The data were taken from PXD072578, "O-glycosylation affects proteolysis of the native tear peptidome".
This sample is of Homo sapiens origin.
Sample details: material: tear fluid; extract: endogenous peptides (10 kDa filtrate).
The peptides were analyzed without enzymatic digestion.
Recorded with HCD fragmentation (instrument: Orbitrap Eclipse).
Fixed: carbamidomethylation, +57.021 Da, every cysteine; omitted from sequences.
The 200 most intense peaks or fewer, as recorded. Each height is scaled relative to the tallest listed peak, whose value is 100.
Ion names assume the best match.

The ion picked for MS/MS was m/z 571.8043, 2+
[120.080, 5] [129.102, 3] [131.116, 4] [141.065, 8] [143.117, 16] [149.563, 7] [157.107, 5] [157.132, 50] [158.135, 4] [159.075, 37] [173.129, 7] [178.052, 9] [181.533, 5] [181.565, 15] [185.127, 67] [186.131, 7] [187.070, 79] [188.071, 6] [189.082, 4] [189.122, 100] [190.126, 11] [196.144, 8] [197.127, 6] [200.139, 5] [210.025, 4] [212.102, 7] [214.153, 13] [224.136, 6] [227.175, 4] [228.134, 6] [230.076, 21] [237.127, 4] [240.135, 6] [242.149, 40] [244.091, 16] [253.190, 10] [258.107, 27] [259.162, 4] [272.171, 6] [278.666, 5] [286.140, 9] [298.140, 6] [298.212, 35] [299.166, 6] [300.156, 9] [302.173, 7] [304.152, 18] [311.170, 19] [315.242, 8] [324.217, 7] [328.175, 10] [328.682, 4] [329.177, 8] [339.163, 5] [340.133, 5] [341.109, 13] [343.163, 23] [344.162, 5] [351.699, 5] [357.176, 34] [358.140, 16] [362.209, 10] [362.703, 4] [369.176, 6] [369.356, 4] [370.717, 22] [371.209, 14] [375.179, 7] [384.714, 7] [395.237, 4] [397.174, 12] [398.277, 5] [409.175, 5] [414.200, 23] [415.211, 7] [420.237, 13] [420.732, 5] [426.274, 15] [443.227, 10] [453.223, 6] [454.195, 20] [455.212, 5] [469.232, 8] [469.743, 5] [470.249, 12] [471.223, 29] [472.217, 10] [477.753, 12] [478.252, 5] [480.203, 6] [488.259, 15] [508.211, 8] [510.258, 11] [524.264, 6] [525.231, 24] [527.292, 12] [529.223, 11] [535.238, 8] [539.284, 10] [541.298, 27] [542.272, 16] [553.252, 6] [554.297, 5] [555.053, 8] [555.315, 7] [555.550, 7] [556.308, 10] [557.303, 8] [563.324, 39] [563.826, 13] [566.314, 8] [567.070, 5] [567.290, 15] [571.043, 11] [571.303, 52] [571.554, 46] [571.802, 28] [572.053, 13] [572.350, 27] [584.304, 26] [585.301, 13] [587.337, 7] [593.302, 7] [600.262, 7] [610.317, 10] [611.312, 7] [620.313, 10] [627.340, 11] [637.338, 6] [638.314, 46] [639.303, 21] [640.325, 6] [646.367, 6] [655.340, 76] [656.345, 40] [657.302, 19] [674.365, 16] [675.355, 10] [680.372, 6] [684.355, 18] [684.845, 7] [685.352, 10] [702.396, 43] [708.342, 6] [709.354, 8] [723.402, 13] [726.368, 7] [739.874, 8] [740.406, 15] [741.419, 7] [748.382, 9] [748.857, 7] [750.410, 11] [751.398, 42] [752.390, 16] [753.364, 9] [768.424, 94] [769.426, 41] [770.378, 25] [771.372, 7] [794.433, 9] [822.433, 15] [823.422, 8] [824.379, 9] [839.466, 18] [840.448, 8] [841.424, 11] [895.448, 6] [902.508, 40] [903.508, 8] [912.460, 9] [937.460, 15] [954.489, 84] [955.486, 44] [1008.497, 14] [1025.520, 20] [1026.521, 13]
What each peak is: y2+ at 189.122 | b7+ at 768.424 | b9+ at 954.489 | int. AD at 187.070 | b6+ at 655.340 | b2+ at 185.127 | a2+ at 157.132 | b6-NH3+ at 638.314 | b9+ 13C at 955.486 | b7-NH3+ at 751.398 | b7+ 13C at 769.426 | int. LQ at 242.149 | b6+ 13C at 656.345 | int. AD-CO at 159.075 | b3+ at 298.212 | y4-H2O+ at 357.176 | int. LQDN at 471.223 | p++ at 571.802 | b5+ at 541.298 | int. ADA at 258.107 | y6-H2O+ at 584.304 | int. DNIA at 414.200 | int. DNI at 343.163 | int. DN at 230.076 | b10+ at 1025.520 | y3+ at 304.152 | b8+ at 839.466 | int. QD at 244.091 | b8-NH3+ at 822.433 | b4+ at 426.274 | b9-NH3+ at 937.460 | b10-NH3+ at 1008.497 | b10+ 13C at 1026.521 | int. LQ-CO at 214.153 | b7-H2O+ at 750.410 | y2+ 13C at 190.126 | int. IAD at 300.156 | y3-H2O+ at 286.140 | b2+ 13C at 186.131 | b5-NH3+ at 524.264 | int. NI at 228.134 | b6-H2O+ at 637.338 | a4+ at 398.277 | int. NI-CO at 200.139 | a2+ 13C at 158.135 | int. LL at 227.175
ID: ALLQDNIADAV (confidence 0.99)
Modified residues: none | Monoisotopic mass: 1141.5979 Da | Error: -3.4 ppm | Bond coverage: 9 of 10 | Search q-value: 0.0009 | Taxon: Homo sapiens | Residues whose order the peaks leave open: A1-L2